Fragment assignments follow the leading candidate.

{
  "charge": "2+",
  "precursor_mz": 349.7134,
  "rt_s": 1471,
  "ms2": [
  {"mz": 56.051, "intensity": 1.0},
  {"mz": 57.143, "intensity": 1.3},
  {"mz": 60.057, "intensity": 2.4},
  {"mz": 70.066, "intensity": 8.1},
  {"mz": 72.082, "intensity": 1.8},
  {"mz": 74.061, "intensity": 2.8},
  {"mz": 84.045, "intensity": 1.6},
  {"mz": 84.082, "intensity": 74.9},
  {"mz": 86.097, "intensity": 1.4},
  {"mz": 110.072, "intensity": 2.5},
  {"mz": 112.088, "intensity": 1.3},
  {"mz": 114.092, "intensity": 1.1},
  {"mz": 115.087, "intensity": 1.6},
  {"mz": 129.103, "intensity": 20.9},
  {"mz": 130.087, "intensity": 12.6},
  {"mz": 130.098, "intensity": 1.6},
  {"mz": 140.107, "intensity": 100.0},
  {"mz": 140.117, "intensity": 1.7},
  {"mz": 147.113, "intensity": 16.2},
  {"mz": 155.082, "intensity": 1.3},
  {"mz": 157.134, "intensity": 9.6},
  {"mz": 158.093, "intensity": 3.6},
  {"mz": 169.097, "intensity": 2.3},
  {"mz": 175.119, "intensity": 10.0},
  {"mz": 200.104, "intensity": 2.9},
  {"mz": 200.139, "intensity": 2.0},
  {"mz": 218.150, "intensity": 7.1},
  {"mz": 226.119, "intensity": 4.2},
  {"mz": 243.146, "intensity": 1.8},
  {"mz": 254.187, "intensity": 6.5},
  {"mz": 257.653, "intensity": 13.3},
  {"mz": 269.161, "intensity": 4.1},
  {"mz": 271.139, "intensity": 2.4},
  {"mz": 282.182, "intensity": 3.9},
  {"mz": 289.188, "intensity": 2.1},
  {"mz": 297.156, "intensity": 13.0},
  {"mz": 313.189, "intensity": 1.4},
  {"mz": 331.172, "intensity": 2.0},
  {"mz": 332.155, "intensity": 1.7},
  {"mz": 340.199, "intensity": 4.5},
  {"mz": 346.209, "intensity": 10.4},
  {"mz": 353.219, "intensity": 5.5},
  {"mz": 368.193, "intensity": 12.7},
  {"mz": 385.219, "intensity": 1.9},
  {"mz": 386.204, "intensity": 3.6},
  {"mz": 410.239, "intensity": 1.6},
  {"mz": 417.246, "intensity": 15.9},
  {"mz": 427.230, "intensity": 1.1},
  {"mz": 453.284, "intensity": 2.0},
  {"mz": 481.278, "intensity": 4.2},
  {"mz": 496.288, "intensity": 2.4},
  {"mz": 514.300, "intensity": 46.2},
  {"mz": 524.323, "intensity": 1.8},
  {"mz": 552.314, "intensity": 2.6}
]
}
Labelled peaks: 147.113 = y1 +K | 218.150 = y2 +A | 289.188 = y3 +A | 346.209 = y4 +G | 417.246 = y5 +A | 514.300 = y6 +P | 257.653 = y6²⁺ | 282.182 = b2 +[Propionyl]-KP | 353.219 = b3 +A | 410.239 = b4 +G | 481.278 = b5 +A | 552.314 = b6 +A | 129.103 = y1-H2O | 130.087 = y1-NH3 | 200.139 = y2-H2O | 157.134 = a1 | 254.187 = a2 | 453.284 = a5 | 524.323 = a6 | 200.104 = internal AGA | 226.119 = internal PAG | 271.139 = internal AGAA | 297.156 = internal PAGA | 368.193 = internal PAGAA | 70.066 = immonium P | 84.082 = immonium K-NH3
Potential peptides:
- [Propionyl]-KPAGAAK [weak]
- K[Propionyl]PAGAAK [weak]
The doubt is over which residue is modified.

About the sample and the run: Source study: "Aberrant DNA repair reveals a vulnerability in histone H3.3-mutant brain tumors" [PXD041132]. The sample was obtained from Homo sapiens. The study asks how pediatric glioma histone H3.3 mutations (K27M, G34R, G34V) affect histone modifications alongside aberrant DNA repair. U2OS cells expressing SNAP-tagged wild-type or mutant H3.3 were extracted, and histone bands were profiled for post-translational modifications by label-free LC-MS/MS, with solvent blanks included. Experimental condition: strain: U2OS; material: cells (histone gel bands from total extract). The peptides result from digestion with trypsin. Precursors were fragmented using HCD; instrument: Q Exactive HF.